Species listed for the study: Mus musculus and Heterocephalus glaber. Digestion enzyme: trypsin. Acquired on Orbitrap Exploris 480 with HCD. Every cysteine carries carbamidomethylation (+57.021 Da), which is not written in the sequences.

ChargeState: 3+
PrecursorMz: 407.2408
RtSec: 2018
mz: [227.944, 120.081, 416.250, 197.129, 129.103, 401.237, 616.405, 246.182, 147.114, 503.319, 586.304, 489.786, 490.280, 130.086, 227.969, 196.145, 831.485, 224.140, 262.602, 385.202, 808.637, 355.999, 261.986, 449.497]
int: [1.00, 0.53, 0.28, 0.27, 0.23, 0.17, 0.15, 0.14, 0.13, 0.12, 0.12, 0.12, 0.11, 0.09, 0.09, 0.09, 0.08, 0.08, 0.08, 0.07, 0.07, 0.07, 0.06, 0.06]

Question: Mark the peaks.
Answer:
147.114  y1 +K
246.182  y2 +V
503.319  y4 +KE
616.405  y5 +I
831.485  y7 +SQ
416.250  y7++
489.786  y8++ +F
129.103  y1-H2O
130.086  y1-NH3
224.140  b2-H2O
586.304  b5-H2O
401.237  prec-H2O+++
120.081  imm. F

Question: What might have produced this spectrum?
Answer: QLFSQIKEVK (firm)

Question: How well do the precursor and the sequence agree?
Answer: The calculated m/z equals 407.2397; accordingly, the error equals +2.7 ppm.

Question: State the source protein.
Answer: Methyltransferase-like protein 7B (METTL7B, A0A0P6JT50, Heterocephalus glaber), residues 57 to 66 (other genes whose proteins hold it: 1).

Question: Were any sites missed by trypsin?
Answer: Uncut after K7; total 1.

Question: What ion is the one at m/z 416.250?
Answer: The peak at m/z 416.250 comes from y7++, that is, the last 7 residues (SQIKEVK), charge 2+.